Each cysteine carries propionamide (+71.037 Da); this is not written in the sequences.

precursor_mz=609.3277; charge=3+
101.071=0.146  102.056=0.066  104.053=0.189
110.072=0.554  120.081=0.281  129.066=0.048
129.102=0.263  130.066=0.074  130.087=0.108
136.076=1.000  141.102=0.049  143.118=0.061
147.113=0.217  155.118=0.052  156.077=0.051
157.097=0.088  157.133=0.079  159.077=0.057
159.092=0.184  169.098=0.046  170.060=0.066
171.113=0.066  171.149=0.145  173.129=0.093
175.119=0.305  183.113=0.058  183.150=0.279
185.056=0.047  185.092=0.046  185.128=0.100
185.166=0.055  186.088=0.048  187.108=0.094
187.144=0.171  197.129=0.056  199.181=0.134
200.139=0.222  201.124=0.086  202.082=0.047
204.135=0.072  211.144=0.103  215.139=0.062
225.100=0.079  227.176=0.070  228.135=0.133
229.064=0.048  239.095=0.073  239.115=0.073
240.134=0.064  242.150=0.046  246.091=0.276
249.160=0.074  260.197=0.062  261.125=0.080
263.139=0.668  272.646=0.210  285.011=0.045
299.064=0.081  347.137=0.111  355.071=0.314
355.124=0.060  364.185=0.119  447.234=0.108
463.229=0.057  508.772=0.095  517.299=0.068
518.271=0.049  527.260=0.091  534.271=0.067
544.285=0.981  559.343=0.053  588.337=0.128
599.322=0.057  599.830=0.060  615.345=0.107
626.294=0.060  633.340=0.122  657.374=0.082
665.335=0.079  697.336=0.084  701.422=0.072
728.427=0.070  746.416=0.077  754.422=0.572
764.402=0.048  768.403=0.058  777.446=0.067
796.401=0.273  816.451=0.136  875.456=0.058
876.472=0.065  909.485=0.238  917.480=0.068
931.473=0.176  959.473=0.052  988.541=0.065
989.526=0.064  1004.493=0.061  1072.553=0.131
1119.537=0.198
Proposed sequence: YPLHDAVIYPLPSGQR
Confidence in the match: high
Theoretical neutral mass: 1824.9523 Da; Mass error: +4.9 ppm; Matched intensity: 39%; Backbone bonds with an ion: 10 of 15; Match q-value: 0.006; Precursor neutral mass: 1824.961 Da; Residues the ladder does not order: Y1-P2, L3-D5, S13-Q15
Peak identities:
  101.071 imm Q
  110.072 imm H
  136.076 imm Y
  175.119 y1
  261.125 b2
  272.646 y5^2+
  447.234 y4
  463.229 int PLHD
  527.260 y5-17
  534.271 int PLHDA
  544.285 y5
  626.294 b5
  633.340 int PLHDAV
  657.374 y6
  697.336 b6
  754.422 y7
  768.403 a7
  796.401 b7
  909.485 b8
  917.480 y8
  1072.553 b9

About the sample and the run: Digestion protease: trypsin. Acquired on Q Exactive.